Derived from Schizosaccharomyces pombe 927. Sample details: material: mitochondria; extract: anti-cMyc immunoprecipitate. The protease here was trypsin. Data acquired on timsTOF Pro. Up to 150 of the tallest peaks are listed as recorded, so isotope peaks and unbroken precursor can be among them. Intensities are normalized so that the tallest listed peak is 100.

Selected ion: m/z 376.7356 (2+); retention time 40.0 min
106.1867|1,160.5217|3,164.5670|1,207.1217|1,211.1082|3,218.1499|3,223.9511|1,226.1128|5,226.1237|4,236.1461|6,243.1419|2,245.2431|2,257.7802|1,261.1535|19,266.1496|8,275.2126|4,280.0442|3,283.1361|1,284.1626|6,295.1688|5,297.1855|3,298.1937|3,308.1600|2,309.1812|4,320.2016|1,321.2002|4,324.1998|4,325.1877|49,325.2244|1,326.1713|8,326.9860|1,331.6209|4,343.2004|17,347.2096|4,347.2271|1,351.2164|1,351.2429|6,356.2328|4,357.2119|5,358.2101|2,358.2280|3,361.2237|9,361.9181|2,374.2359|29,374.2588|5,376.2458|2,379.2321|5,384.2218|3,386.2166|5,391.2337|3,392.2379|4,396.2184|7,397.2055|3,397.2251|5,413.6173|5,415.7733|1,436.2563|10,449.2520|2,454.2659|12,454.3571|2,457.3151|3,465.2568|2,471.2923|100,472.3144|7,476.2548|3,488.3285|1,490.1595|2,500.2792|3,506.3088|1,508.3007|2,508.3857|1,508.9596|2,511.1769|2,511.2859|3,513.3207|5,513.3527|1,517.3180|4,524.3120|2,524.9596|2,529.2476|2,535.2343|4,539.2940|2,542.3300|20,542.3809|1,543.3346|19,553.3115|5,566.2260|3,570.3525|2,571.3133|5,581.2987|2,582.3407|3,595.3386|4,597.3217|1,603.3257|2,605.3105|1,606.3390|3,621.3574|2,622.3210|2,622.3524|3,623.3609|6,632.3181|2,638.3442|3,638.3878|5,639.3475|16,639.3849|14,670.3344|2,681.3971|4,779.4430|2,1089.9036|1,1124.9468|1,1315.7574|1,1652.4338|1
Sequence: IPAPLNK (0.99)
Modifications: none
Molecular formula: C35H61N9O9
Calculated mass: 751.4592 Da
Precursor error: -3.4 ppm
Backbone bonds with an ion: 5 of 6
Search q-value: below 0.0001
Organism: Schizosaccharomyces pombe
Observed mass: 751.457 Da
Residues whose order the peaks leave open: N6-K7
Annotation:
236.1461 → y4(2+)
243.1419 → y2-H2O
261.1535 → y2
266.1496 → PAP internal
325.1877 → PLN internal
357.2119 → y3-NH3
361.2237 → b4-H2O
374.2359 → y3
379.2321 → b4
454.2659 → y4-NH3
471.2923 → y4
542.3300 → y5
622.3524 → y6-NH3
639.3849 → y6